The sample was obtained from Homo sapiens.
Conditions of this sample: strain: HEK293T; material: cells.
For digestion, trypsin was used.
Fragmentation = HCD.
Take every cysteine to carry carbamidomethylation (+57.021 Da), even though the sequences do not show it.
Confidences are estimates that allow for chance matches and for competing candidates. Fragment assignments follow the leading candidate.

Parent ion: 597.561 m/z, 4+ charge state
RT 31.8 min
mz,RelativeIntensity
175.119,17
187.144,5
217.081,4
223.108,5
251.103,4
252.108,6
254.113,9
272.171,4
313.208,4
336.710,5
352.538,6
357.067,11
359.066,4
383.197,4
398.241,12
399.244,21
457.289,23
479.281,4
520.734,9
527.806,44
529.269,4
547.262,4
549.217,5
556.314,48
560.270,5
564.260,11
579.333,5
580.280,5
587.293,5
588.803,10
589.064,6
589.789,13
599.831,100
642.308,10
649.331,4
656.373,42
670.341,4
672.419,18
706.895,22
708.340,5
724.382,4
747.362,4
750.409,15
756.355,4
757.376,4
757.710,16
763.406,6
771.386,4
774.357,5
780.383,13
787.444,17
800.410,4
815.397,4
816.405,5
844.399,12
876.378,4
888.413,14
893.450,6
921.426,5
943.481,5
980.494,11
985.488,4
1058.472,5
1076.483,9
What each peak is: 175.12 y1 +R; 457.29 y4 +PGK; 672.42 y6 +SK; 336.71 y6 2+; 787.44 y7 +D; 479.28 y9 2+ +GL; 527.81 y10 2+ +P; 556.31 y11 2+ +G; 599.83 y12 2+ +S; 656.37 y13 2+ +L; 706.90 y14 2+ +T; 750.41 y15 2+ +S; 529.27 b5; 774.36 b8 +GTS; 888.41 b9 +N; 1076.48 b11 +ST; 756.36 b8-H2O; 1058.47 b11-H2O
Match: VKEGN[+0.9840]GTSNSTLSGPGLDSKPGKR
P(correct): 95%
Molecular formula: C98H167N31O38 | Theoretical neutral mass: 2386.2088 Da | Intensity explained: 56% | Source protein: Mediator of RNA polymerase II transcription subunit 1 (MED1, Q15648) | Residues: 972-995 | Observed mass: 2386.215 Da